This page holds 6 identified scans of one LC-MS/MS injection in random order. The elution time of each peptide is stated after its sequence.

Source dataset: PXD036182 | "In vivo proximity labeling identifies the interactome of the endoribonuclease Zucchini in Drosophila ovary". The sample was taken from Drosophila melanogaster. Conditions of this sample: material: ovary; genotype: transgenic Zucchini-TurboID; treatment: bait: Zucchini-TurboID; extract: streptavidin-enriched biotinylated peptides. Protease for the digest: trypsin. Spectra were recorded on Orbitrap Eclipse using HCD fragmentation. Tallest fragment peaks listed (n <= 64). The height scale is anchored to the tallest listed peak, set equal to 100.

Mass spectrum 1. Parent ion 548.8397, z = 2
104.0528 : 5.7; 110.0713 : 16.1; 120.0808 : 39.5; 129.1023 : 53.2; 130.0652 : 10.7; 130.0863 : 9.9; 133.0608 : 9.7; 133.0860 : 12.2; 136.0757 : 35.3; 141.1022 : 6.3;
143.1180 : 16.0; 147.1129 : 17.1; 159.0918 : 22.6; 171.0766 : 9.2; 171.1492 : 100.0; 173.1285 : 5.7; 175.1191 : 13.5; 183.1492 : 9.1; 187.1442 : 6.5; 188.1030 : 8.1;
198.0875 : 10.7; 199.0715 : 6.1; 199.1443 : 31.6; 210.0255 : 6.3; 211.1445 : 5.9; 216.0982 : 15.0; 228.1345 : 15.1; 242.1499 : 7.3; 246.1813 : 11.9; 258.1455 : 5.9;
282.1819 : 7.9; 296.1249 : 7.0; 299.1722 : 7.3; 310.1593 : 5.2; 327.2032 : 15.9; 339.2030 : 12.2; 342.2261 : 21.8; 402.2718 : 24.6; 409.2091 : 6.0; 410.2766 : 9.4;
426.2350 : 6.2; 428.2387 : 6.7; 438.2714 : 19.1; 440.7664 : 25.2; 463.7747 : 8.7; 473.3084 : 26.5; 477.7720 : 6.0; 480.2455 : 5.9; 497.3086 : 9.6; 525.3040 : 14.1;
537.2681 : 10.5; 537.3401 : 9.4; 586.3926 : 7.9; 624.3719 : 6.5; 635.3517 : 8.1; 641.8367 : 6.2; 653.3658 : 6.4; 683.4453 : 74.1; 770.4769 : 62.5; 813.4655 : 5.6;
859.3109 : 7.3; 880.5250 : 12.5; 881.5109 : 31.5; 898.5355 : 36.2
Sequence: VVQSPLAGVVK
Reliability: almost certain, 99%
Explained peaks: 129.1023 = y1-H2O; 130.0863 = y1-NH3; 147.1129 = y1; 171.1492 = a2; 183.1492 = int(PL-CO); 188.1030 = int(QS-CO); 198.0875 = int(QS-H2O); 199.1443 = b2; 211.1445 = int(PL); 216.0982 = int(QS); 228.1345 = int(VQ); 242.1499 = int(LAG); 246.1813 = y2; 282.1819 = int(PLA); 327.2032 = b3; 339.2030 = int(PLAG); 342.2261 = y7 2+; 402.2718 = y4; 426.2350 = int(QSPL); 438.2714 = int(PLAGV); 440.7664 = y9-H2O 2+; 473.3084 = y5; 537.3401 = int(PLAGVV); 586.3926 = y6; 624.3719 = b6; 683.4453 = y7; 770.4769 = y8; 880.5250 = y9-H2O; 881.5109 = y9-NH3; 898.5355 = y9
Eluted at 28.3 min

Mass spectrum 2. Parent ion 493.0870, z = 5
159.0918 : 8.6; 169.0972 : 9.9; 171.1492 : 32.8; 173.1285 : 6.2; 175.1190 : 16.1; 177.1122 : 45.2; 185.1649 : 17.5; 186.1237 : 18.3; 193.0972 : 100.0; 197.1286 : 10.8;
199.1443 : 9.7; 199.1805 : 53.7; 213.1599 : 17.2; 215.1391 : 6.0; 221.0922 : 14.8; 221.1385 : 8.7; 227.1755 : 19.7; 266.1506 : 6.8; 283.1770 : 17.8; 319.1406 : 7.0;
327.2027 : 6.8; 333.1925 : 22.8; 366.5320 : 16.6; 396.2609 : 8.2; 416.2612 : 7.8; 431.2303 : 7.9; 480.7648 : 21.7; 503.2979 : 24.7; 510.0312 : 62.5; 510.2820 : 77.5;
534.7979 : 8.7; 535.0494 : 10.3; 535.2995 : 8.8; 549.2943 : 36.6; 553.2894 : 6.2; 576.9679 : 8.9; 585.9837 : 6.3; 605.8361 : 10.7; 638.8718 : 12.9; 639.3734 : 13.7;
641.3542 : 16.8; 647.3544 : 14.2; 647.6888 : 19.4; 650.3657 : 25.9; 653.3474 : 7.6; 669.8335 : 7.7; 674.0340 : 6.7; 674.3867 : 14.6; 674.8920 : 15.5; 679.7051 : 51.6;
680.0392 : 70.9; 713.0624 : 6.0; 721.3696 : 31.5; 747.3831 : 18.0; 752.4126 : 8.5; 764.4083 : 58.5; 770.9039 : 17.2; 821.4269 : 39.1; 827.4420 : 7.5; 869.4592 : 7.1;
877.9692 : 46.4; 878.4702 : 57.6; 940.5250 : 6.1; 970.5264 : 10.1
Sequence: LLVVPK[Carbamidomethyl]LTVC[Carbamidomethyl]ALHVTQTARER
Reliability: highly likely, 85%
Alternative assignments: another sequence or form - less likely, 15%
Explained peaks: 175.1190 = y1; 199.1805 = a2; 227.1755 = b2; 266.1506 = y4 2+; 366.5320 = y9 3+; 396.2609 = int(PK[Carbamidomethyl]L); 431.2303 = y7 2+; 480.7648 = y8 2+; 549.2943 = y9 2+; 605.8361 = y10 2+; 641.3542 = y11 2+; 647.3544 = y16 3+; 647.6888 = y16 3+ iso1; 679.7051 = y17 3+; 680.0392 = y17 3+ iso1; 721.3696 = y12 2+; 770.9039 = y13 2+; 821.4269 = y14 2+; 869.4592 = y15-NH3 2+; 877.9692 = y15 2+; 878.4702 = y15 2+ iso1; 970.5264 = y16 2+
Eluted at 41.8 min

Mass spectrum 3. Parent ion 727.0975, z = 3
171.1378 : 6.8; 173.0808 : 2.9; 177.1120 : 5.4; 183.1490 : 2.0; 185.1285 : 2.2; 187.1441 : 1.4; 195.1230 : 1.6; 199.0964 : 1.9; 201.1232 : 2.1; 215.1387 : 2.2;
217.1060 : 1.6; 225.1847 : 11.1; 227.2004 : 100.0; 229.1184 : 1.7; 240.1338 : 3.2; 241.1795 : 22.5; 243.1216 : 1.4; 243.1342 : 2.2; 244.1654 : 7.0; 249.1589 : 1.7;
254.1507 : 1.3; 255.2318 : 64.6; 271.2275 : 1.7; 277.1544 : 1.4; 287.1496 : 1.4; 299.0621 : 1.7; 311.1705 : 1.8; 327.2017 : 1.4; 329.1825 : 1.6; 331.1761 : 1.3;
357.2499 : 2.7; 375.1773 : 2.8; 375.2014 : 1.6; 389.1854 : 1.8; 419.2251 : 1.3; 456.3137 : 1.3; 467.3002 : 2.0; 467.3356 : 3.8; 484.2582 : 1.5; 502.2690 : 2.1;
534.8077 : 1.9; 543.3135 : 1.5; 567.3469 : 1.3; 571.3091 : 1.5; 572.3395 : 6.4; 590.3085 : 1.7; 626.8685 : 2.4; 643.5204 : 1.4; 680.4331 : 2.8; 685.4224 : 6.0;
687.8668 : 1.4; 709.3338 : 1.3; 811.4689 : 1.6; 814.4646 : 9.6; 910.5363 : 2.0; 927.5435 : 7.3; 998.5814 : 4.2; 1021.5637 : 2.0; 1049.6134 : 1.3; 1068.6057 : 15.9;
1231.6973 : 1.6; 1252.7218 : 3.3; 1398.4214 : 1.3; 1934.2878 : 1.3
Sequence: ASVMLKPLIDIALEISQLPK
Reliability: almost certain, 99%
Explained peaks: 240.1338 = b3-H2O; 244.1654 = y2; 311.1705 = int(ISQ-H2O); 329.1825 = int(ISQ); 357.2499 = y3; 389.1854 = b4; 484.2582 = b5-H2O; 502.2690 = b5; 534.8077 = b10 2+; 572.3395 = y5; 626.8685 = b12 2+; 685.4224 = y6; 814.4646 = y7; 927.5435 = y8; 998.5814 = y9; 1068.6057 = b10; 1252.7218 = b12
Eluted at 99.2 min

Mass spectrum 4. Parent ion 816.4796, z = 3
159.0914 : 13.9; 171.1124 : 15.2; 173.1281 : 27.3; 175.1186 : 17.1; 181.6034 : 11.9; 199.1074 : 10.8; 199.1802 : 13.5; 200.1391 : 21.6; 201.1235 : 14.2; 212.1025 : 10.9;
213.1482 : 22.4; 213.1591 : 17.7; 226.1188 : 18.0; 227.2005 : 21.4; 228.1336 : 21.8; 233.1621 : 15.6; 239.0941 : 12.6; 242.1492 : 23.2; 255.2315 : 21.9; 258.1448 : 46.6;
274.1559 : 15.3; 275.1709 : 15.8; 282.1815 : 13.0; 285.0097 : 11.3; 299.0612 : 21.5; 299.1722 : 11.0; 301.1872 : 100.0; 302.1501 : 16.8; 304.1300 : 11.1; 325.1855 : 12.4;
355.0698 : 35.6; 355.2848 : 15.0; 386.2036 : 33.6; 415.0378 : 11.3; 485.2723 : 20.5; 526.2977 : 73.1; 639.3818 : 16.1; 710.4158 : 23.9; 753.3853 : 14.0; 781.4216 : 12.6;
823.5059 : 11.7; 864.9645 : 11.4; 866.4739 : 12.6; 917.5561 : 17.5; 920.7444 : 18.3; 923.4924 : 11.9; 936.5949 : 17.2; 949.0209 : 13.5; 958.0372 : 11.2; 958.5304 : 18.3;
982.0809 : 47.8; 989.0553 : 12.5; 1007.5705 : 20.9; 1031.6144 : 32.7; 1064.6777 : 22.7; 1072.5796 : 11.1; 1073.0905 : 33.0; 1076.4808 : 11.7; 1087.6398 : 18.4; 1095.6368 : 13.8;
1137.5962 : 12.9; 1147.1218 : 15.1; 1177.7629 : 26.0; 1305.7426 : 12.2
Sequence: SGLQVEANATSLVLKILALPQPGK
Reliability: almost certain, 99%
Explained peaks: 258.1448 = b3; 282.1815 = int(ALP); 299.1722 = int(GLQ); 301.1872 = y3; 386.2036 = b4; 485.2723 = b5; 526.2977 = y5; 639.3818 = y6; 710.4158 = y7; 823.5059 = y8; 917.5561 = y18 2+; 936.5949 = y9; 982.0809 = y19 2+; 1031.6144 = y20 2+; 1064.6777 = y10; 1095.6368 = y21 2+; 1177.7629 = y11
Eluted at 85.1 min

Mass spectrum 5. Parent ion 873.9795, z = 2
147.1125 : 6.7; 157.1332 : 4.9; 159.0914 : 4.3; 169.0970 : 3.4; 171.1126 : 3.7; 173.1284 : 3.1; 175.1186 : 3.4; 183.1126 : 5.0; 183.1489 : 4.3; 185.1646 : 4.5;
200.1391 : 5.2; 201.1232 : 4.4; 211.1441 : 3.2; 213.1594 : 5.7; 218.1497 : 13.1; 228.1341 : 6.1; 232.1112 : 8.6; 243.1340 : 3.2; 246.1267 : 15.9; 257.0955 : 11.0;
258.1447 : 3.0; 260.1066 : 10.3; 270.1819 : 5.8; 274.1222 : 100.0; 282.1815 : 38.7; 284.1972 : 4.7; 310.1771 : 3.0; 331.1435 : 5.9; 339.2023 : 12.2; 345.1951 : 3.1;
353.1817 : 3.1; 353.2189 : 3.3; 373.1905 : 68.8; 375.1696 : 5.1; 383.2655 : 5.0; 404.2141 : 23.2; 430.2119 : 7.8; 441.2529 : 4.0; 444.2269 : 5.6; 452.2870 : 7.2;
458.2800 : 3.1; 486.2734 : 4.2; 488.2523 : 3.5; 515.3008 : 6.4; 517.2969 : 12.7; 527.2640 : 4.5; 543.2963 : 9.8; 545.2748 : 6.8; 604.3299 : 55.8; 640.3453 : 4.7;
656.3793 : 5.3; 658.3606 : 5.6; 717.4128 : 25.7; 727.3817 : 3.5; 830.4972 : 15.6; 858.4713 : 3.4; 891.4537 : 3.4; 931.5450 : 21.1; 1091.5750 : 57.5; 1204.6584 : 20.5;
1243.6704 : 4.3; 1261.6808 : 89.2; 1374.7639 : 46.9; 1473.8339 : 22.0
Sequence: LC[Carbamidomethyl]VLGLC[Carbamidomethyl]TLISLGEAK
Reliability: almost certain, 99%
Explained peaks: 147.1125 = y1; 171.1126 = int(LG); 185.1646 = int(VL-CO); 200.1391 = y2-H2O; 201.1232 = y2-NH3; 213.1594 = int(VL); 218.1497 = y2; 232.1112 = int(C[Carbamidomethyl]V-CO); 246.1267 = a2; 258.1447 = int(SLG); 260.1066 = int(C[Carbamidomethyl]V); 270.1819 = int(VLG); 274.1222 = b2; 284.1972 = int(LGL); 331.1435 = int(GLC[Carbamidomethyl]); 345.1951 = a3; 373.1905 = b3; 375.1696 = int(LC[Carbamidomethyl]T); 383.2655 = int(VLGL); 404.2141 = y4; 430.2119 = int(C[Carbamidomethyl]VLG); 444.2269 = int(LGLC[Carbamidomethyl]); 458.2800 = a4; 486.2734 = b4; 488.2523 = int(LC[Carbamidomethyl]TL); 515.3008 = a5; 517.2969 = y5; 543.2963 = b5; 604.3299 = y6; 656.3793 = b6; 717.4128 = y7; 830.4972 = y8; 931.5450 = y9; 1091.5750 = y10; 1204.6584 = y11; 1243.6704 = y12-H2O; 1261.6808 = y12; 1374.7639 = y13; 1473.8339 = y14
Eluted at 73.8 min

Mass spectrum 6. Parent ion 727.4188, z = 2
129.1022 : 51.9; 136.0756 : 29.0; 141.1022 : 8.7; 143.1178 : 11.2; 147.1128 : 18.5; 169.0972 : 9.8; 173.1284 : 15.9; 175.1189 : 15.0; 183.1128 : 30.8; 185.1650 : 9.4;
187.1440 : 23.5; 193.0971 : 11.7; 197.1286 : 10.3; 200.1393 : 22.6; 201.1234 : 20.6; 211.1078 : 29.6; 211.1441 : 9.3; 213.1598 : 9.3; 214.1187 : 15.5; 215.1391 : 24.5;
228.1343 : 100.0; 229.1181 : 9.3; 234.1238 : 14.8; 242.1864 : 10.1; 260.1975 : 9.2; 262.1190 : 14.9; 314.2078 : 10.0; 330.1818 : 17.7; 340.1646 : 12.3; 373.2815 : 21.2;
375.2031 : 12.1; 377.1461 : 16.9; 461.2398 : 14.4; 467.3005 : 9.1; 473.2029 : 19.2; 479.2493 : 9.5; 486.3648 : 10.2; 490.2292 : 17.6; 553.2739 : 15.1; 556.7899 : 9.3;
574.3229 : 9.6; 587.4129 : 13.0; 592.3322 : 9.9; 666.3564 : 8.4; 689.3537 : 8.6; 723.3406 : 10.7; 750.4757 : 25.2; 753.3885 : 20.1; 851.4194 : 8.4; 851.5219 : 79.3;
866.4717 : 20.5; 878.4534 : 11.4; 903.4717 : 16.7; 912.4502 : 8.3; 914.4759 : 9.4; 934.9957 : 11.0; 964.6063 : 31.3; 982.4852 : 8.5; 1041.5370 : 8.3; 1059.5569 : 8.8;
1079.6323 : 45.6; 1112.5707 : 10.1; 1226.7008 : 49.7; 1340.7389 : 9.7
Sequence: LNFDITYTILLK
Reliability: almost certain, 99%
Explained peaks: 129.1022 = y1-H2O; 136.0756 = Y immonium; 147.1128 = y1; 187.1440 = int(IT-CO); 197.1286 = int(IT-H2O); 200.1393 = a2; 201.1234 = int(DI-CO); 211.1078 = b2-NH3; 215.1391 = int(IT); 228.1343 = b2; 229.1181 = int(DI); 234.1238 = int(NF-CO); 242.1864 = y2-H2O; 260.1975 = y2; 262.1190 = int(NF); 373.2815 = y3; 375.2031 = b3; 377.1461 = int(NFD); 473.2029 = b4-NH3; 479.2493 = int(ITYT); 486.3648 = y4; 490.2292 = b4; 587.4129 = y5; 750.4757 = y6; 851.5219 = y7; 964.6063 = y8; 1079.6323 = y9; 1226.7008 = y10; 1340.7389 = y11
Eluted at 68.5 min